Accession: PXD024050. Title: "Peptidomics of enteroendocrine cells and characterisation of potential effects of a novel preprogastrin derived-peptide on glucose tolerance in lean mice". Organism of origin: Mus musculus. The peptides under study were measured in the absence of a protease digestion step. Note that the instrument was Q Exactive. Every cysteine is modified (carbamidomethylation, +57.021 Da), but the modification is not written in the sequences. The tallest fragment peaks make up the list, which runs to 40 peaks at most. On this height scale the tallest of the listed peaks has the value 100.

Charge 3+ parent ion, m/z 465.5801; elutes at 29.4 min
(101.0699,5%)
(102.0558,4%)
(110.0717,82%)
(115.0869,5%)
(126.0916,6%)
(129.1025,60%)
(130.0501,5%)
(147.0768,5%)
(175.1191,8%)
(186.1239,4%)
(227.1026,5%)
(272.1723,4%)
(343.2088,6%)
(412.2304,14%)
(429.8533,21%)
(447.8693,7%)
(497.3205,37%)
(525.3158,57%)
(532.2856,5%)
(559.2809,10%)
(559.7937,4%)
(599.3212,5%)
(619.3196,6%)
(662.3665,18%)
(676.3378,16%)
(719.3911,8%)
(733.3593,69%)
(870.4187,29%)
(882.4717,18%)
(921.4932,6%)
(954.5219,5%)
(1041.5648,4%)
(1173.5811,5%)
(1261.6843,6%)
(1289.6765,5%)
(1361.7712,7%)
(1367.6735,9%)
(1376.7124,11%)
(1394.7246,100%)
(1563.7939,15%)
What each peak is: 532.2856 y6, 619.3196 y7 +S, 676.3378 y8 +G, 733.3593 y9 +G, 870.4187 y10 +H, 412.2304 b4, 525.3158 b5 +I, 662.3665 b6 +H, 719.3911 b7 +G, 1289.6765 b14, 1173.5811 b13-NH3, 497.3205 a5, 1261.6843 a14, 1394.7246 precursor, 110.0717 imm(H)
Best candidate: RAPSIHGGSGGRGVS
How sure: 0.99
Lower-ranked matches: none found
Mods: none
Elemental formula: C56H95N23O19
Monoisotopic mass: 1393.7175 Da
Error: +0.7 ppm
Explained intensity: 66%
Bond coverage: 7 of 14
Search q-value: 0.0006
Protein: Keratin, type I cytoskeletal 19 (Krt19, P19001)
Protein's organism: Mus musculus
Residues the ladder does not order: R1-S4, G10-V14